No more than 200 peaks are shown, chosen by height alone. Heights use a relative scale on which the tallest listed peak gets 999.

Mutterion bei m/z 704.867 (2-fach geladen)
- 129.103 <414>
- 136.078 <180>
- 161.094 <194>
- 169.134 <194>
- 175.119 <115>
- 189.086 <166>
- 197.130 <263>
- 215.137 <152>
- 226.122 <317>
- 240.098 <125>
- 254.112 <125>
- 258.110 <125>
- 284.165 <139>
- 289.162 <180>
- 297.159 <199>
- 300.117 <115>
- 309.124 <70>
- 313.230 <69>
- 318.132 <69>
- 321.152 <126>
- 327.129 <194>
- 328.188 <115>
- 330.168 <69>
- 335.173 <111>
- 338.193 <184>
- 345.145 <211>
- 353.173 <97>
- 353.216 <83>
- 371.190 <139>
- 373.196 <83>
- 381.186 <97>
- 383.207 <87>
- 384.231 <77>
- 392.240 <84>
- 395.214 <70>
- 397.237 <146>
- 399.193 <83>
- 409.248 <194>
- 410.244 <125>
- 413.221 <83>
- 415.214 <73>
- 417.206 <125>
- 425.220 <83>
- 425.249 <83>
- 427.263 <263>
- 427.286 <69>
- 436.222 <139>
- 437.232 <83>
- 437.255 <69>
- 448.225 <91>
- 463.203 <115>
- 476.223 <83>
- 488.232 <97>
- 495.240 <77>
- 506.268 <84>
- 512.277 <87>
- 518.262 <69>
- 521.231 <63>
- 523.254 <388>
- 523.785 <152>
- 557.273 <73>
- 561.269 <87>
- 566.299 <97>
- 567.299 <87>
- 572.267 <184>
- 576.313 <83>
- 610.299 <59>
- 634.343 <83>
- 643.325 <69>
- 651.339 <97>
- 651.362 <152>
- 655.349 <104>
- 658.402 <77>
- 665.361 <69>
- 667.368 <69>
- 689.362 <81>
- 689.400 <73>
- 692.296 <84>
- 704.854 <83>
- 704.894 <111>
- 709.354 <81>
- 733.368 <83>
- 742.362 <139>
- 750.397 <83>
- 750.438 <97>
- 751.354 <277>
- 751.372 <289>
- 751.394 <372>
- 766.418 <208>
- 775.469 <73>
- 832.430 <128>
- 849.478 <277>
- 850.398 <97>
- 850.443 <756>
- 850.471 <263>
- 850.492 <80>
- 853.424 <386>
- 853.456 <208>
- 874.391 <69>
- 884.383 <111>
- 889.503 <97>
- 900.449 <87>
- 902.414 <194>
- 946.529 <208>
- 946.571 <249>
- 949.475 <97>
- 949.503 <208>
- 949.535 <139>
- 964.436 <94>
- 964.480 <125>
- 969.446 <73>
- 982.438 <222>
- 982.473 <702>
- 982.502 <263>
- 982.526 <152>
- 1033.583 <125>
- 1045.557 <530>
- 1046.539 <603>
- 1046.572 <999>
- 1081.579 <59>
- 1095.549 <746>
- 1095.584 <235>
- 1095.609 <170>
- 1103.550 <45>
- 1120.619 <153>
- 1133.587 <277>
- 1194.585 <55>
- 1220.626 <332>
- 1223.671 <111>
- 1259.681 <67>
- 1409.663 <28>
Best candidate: ANKLESTVEVYR [probable, 90%]
Modifications: none
Chemical formula: C61H101N17O21
Monoisotopic mass: 1407.7358 Da
Bond coverage: 9 of 11
Source protein: Protein Hook homolog 1 (Hook1, Q8BIL5)
Taxon: Mus musculus
Measured neutral mass: 1407.719 Da
Order not shown by the fragments: A1-N2, V10-Y11
Peak annotations:
136.078 imm Y
175.119 y_1
297.159 b_3-NH3
321.152 y_2-NH3
409.248 b_4-H2O
410.244 b_4-NH3
413.221 b_8-H2O 2+
427.263 b_4
437.255 y_3
566.299 y_4
665.361 y_5
766.418 y_6
853.456 y_7
964.480 y_8-H2O
982.473 y_8
1095.584 y_9
1223.671 y_10

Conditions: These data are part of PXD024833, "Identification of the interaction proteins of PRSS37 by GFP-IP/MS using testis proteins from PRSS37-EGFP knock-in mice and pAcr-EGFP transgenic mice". In terms of species, the sample is from Mus musculus. Recorded for this sample: material: testis; genotype: pAcr-EGFP transgenic; extract: anti-GFP immunoprecipitation. Cleavage enzyme: trypsin. Run on TripleTOF 5600.